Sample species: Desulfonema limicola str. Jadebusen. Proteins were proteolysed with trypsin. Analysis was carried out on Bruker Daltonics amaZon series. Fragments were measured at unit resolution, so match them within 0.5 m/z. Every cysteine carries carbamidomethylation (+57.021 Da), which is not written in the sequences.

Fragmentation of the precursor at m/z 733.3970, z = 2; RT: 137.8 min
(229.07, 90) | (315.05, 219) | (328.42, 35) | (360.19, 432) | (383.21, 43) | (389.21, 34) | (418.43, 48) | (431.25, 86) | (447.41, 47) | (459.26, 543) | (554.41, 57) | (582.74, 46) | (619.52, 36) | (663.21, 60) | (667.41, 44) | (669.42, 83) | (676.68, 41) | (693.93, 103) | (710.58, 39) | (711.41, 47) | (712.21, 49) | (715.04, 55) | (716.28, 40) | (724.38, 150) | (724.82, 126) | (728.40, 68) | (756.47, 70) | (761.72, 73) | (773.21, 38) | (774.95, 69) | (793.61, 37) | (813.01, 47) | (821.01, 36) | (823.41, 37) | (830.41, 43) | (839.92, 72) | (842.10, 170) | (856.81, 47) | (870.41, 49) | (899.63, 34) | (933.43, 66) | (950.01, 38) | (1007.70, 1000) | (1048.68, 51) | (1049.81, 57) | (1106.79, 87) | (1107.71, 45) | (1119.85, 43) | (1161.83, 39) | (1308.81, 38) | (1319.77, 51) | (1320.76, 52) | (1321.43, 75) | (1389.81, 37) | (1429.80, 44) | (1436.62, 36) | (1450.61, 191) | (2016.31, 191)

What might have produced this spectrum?
DLMVPLSEYATVK
ID confidence: high, 99%

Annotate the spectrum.
418.43 -> y4, 1007.70 -> y9, 1106.79 -> y10 +V, 619.52 -> y11++ +M, 229.07 -> b2 +DL, 360.19 -> b3 +M, 459.26 -> b4 +V, 669.42 -> b6 +PL, 756.47 -> b7 +S, 1048.68 -> b9 +EY, 1319.77 -> b12 +ATV, 431.25 -> a4, 728.40 -> a7, 724.38 -> prec-H2O++, 1107.71 -> y10 13C, 1320.76 -> b12 13C

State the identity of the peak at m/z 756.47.
Ion: b7. m/z: 756.47. Corresponds to the first 7 residues (DLMVPLS), charge 1+.

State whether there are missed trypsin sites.
No site was missed.

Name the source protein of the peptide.
CBS domain-containing protein (dnl_40200, A0A975BAG5), residues 8 to 20.